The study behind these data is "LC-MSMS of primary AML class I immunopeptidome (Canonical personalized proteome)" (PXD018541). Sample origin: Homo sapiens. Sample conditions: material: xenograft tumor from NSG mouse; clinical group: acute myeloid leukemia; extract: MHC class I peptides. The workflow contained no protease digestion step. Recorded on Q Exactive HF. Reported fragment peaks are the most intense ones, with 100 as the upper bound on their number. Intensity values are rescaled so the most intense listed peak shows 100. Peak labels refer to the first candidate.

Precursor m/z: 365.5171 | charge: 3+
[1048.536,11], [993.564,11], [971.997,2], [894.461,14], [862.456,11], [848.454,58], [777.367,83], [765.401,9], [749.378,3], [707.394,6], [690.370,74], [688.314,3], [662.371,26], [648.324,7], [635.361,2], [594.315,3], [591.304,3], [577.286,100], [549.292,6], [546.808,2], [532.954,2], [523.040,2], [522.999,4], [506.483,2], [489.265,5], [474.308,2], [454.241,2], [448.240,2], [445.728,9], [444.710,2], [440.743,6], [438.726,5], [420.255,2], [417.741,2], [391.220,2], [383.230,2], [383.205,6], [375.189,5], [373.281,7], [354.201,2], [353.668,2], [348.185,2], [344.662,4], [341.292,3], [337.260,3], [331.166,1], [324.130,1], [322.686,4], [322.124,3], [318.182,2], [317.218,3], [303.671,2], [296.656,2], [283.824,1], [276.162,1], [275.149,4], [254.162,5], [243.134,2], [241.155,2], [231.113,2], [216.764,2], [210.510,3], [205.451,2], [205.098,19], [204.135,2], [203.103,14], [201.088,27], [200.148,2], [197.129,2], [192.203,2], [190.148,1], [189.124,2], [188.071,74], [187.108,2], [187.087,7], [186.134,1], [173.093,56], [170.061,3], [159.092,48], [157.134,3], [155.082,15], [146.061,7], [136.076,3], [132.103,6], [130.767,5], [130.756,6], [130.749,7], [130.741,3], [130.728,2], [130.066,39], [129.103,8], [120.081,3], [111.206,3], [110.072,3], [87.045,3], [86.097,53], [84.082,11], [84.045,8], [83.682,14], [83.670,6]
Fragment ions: 84.045 [imm. E-H2O]; 86.097 [imm. L/I]; 110.072 [imm. H]; 159.092 [imm. W]; 173.093 [a2]; 187.087 [y1-H2O]; 201.088 [b2]; 205.098 [y1]; 318.182 [y2]; 324.130 [HGE internal]; 383.205 [EPR internal]; 391.220 [PRH internal]; 438.726 [y7-H2O^2]; 445.728 [b8^2]; 448.240 [PRHG internal]; 454.241 [b4]; 577.286 [PRHGE internal]; 591.304 [b5]; 648.324 [b6]; 690.370 [PRHGEL internal]; 777.367 [b7]; 894.461 [y7]
Peptide candidates:
  AEPRHGELW (very high, 99%)
Modifications: none | Elemental formula: C49H71N15O14 | Precursor error: -0.9 ppm | Share of listed intensity explained: 51% | From protein: Pre-mRNA-processing factor 6 (PRPF6, O94906) | Order not shown by the fragments: A1-E2, P3-R4